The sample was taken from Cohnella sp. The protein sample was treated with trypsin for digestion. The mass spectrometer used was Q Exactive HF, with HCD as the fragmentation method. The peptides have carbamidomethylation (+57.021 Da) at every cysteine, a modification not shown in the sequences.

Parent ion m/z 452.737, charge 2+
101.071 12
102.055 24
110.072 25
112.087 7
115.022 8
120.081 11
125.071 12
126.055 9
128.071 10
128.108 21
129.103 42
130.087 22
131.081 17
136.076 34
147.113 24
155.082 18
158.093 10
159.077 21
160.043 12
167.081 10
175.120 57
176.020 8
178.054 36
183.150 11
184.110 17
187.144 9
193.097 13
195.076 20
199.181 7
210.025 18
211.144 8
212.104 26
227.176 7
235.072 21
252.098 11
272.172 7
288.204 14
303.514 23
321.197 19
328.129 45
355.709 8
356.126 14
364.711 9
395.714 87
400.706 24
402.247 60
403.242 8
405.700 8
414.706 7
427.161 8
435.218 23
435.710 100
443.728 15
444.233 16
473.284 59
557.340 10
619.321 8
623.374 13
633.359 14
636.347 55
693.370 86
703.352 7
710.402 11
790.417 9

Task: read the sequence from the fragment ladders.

The precursor ion at m/z 452.737 carries charge 2+, so its neutral mass is 903.459 Da.

The y series is read from the C-terminus and starts from water plus a proton (19.018):
y1 175.120: +156.102 = R
y2 288.204: +113.084 = L/I
y3 402.247: +114.043 = N
y4 473.284: +71.037 = A
y5 636.347: +163.063 = Y
y6 693.370: +57.023 = G
y7 790.417: +97.047 = P
Delta mass, final y ion to intact peptide (MH+): 114.05 = N

Sequence matched: NPGYANLR (theoretical mass 903.456 Da). Caveat: nothing in these steps tells L from I.

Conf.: 99%
Fragment matches: 112.087 imm R-NH3; 136.076 imm Y; 155.082 int PG; 158.093 y1-NH3+; 175.120 y1+; 184.110 a2+; 195.076 b2-NH3+; 212.104 b2+; 252.098 b3-NH3+; 288.204 y2+; 395.714 y7++; 402.247 y3+; 443.728 prec-H2O++; 444.233 prec-H2O++ isotope; 473.284 y4+; 619.321 y5-NH3+; 636.347 y5+; 693.370 y6+; 790.417 y7+